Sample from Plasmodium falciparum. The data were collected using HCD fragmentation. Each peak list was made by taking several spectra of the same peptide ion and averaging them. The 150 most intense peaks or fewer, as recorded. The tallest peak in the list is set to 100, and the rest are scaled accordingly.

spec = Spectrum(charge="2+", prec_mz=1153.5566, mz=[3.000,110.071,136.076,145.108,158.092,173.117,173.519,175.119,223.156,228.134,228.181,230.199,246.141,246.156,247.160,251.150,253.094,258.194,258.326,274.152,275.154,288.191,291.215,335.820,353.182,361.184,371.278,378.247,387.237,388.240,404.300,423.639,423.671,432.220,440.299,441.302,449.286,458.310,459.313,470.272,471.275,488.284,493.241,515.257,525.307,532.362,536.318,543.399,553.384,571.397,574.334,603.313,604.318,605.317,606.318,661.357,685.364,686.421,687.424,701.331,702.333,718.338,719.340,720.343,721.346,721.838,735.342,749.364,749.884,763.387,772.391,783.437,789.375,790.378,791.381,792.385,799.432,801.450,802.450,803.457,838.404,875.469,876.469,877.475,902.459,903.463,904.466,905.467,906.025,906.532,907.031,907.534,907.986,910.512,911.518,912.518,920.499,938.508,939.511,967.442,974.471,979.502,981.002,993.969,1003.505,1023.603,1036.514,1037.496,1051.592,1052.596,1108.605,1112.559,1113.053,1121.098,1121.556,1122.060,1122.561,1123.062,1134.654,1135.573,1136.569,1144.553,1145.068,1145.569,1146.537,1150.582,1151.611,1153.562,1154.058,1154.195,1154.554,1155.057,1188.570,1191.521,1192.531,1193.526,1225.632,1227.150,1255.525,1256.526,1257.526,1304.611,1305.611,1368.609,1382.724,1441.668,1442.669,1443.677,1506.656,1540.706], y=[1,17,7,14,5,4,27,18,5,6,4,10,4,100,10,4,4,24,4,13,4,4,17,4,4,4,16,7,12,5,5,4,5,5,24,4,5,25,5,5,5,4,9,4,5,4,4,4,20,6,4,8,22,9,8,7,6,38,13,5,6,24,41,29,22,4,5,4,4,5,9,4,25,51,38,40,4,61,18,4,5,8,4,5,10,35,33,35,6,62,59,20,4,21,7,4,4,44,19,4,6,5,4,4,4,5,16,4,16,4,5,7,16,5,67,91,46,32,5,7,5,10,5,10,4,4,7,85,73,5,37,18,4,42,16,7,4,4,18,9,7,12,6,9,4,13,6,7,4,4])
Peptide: [iTRAQ4plex]-LLSIDDHIGC[Carbamidomethyl]AMSGLM[Oxidation]ADAR (confidence 85%); else [iTRAQ4plex]-LLSIDDHIGC[Carbamidomethyl]AM[Oxidation]SGLMADAR (confidence 15%)
Calculated mass: 2305.0987 Da | Share of listed intensity explained: 56% | Backbone bonds with an ion: 15 of 19
Annotation (best match): 110.071: Imm-H, 145.108: tag ion, 158.092: y1-17, 175.119: y1, 230.199: a1, 246.156: y2, 247.160: y2 iso1, 258.194: b1, 361.184: y3, 371.278: b2, 432.220: y4, 440.299: b3-18, 441.302: b3-18 iso1, 458.310: b3, 459.313: b3 iso1, 515.257: y5-64, 543.399: a4, 553.384: b4-18, 571.397: b4, 685.364: y7-64, 686.421: b5, 687.424: b5 iso1, 749.364: y7, 772.391: y8-64, 783.437: b6-18, 801.450: b6, 802.450: b6 iso1, 803.457: b6 iso2, 910.512: a7, 911.518: a7 iso1, 912.518: a7 iso2, 920.499: b7-18, 938.508: b7, 939.511: b7 iso1, 967.442: y9, 974.471: y10-64, 1023.603: a8, 1051.592: b8, 1052.596: b8 iso1, 1108.605: b9, 1121.556: precursor-64^2, 1122.060: precursor-64^2 iso1, 1122.561: precursor-64^2 iso2, 1123.062: precursor-64^2 iso3, 1144.553: precursor-18^2, 1145.068: precursor-18^2 iso1, 1145.569: precursor-18^2 iso2, 1153.562: precursor^2, 1154.058: precursor^2 iso1, 1154.554: precursor^2 iso2, 1155.057: precursor^2 iso3, 1191.521: y12-64, 1192.531: y12-64 iso1, 1193.526: y12-64 iso2, 1255.525: y12, 1256.526: y12 iso1, 1257.526: y12 iso2, 1304.611: y13-64, 1305.611: y13-64 iso1, 1368.609: y13, 1441.668: y14-64, 1442.669: y14-64 iso1, 1443.677: y14-64 iso2